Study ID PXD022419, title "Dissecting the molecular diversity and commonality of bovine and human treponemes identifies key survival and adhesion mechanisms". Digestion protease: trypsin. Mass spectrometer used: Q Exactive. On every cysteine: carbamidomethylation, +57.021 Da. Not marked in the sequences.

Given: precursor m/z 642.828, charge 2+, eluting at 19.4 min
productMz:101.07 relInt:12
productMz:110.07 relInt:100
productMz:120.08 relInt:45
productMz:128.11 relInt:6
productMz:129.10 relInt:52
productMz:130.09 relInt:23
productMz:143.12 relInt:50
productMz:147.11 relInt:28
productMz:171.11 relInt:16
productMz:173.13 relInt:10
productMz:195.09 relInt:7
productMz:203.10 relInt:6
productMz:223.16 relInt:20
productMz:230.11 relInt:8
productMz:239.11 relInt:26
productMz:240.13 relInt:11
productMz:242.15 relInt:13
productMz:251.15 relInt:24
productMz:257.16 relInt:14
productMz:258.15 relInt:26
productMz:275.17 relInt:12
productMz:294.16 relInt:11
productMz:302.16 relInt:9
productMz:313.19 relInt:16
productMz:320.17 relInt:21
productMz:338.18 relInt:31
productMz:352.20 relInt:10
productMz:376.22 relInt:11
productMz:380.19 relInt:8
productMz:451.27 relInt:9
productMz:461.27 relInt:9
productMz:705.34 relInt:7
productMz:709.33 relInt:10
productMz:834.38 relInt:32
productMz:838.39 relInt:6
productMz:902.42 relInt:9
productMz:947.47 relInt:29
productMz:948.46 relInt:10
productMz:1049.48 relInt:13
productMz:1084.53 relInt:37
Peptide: VTHLEEEATQK, very high, 99%
Elemental formula: C54H89N15O21 | Calculated mass: 1283.6357 Da | Cleavages seen: 8 of 10 | Source protein: Uncharacterized protein (HMPREF9195_00429, A0AA87NTM1) | Residues: 836-846 | Residues whose order the peaks leave open: V1-T2
Fragment ions: 101.07 (Imm-Q), 110.07 (Imm-H), 129.10 (y1-H2O), 130.09 (y1-NH3), 147.11 (y1), 173.13 (a2), 223.16 (int(HL-CO)), 230.11 (int(TQ)), 239.11 (int(TH)), 251.15 (int(HL)), 257.16 (y2-H2O), 258.15 (y2-NH3), 275.17 (y2), 320.17 (b3-H2O), 338.18 (b3), 352.20 (int(THL)), 376.22 (y3), 380.19 (int(HLE)), 451.27 (b4), 705.34 (y6), 834.38 (y7), 838.39 (b7), 947.47 (y8), 1084.53 (y9)